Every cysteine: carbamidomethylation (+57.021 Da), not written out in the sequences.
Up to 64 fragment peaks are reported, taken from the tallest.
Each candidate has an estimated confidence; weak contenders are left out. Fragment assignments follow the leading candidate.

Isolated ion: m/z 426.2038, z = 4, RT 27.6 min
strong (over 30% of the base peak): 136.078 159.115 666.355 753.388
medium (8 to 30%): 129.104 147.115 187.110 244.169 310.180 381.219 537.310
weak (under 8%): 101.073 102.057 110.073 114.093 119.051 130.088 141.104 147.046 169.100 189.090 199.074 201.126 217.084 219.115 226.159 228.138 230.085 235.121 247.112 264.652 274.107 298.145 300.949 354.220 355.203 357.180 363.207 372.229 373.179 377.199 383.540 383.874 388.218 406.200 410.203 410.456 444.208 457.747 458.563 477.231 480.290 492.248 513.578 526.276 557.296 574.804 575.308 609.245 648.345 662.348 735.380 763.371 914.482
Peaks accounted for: [(147.115, "y1 +K"), (244.169, "y2 +P"), (372.229, "y3 +Q"), (914.482, "y7"), (457.747, "y7^2"), (526.276, "y8^2 +H"), (574.804, "y9^2 +P"), (383.540, "y9^3"), (513.578, "y12^3 +M[+15.9949]EN"), (609.245, "b9^2"), (129.104, "y1-H2O"), (130.088, "y1-NH3"), (226.159, "y2-H2O"), (354.220, "y3-H2O"), (355.203, "y3-NH3"), (247.112, "b2-CH4SO"), (410.203, "precursor-CH4SO^4"), (101.073, "imm Q"), (102.057, "imm E"), (110.073, "imm H"), (136.078, "imm Y"), (383.874, "y9^3+i"), (410.456, "precursor-CH4SO^4+i"), (575.308, "y9^2+i")]
Top candidate: YM[+15.9949]ENPHYEHIQPK
Certainty: 0.99
Formula: C76H108N20O23S
Explained intensity: 29%
Bond coverage: 8 of 12
Further peaks fit a co-eluting peptide: VSEGVAYK [z=2] - b2 187.110, y2 310.180, b4 373.179, y3 381.219, y4 480.290, y5 537.310, y6 666.355, y7 753.388

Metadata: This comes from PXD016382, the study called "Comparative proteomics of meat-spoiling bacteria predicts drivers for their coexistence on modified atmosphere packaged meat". Experimental condition: material: bacterial cells; medium: meat simulation medium; time: exponential growth phase. The sample was digested using trypsin. MS instrument: Q Exactive HF-X | fragmentation: HCD.